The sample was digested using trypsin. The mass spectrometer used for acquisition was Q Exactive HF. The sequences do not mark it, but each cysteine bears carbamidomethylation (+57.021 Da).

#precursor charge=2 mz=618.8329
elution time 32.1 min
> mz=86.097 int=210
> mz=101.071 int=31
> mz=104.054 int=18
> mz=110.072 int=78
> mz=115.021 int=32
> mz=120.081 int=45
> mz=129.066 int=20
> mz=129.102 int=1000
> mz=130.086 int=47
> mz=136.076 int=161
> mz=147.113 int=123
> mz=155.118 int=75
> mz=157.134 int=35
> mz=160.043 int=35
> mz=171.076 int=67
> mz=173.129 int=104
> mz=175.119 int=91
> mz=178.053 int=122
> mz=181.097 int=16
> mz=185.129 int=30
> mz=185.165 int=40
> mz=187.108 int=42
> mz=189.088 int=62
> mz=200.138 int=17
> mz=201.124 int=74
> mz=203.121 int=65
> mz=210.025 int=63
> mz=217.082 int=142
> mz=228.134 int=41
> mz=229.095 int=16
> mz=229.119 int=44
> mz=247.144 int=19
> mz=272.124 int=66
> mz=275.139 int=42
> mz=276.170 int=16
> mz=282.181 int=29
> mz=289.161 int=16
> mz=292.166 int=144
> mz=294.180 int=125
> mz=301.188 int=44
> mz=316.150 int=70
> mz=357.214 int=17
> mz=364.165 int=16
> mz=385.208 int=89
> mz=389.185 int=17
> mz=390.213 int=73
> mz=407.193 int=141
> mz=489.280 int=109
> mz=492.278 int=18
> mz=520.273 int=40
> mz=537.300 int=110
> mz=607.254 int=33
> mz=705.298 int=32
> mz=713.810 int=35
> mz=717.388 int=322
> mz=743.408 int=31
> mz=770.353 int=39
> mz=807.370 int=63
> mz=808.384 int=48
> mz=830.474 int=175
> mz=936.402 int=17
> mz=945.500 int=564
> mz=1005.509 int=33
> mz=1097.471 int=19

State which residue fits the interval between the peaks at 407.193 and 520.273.
The gap is 113.080, which matches leucine or isoleucine (L/I), residue mass 113.084.

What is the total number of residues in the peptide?
It has 11 residues.

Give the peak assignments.
86.097 [immonium L/I] | 136.076 [immonium Y] | 173.129 [internal VT-CO] | 175.119 [y1] | 201.124 [internal VT] | 229.119 [internal DI] | 275.139 [b2-NH3] | 289.161 [y3] | 292.166 [b2] | 357.214 [internal KDI] | 389.185 [b3-H2O] | 390.213 [y4] | 407.193 [b3] | 489.280 [y5] | 492.278 [a4] | 520.273 [b4] | 537.300 [y10^2] | 717.388 [y7] | 830.474 [y8] | 945.500 [y9]

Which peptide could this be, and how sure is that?
YKDIVEVTGGR (99%)

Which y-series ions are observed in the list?
y1, y3, y4, y5, y7, y8, y9 and y10.

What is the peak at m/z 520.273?
m/z 520.273 is identified as b4, representing the first 4 residues (YKDI), charge 1+.

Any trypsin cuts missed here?
The count is 1, after K2.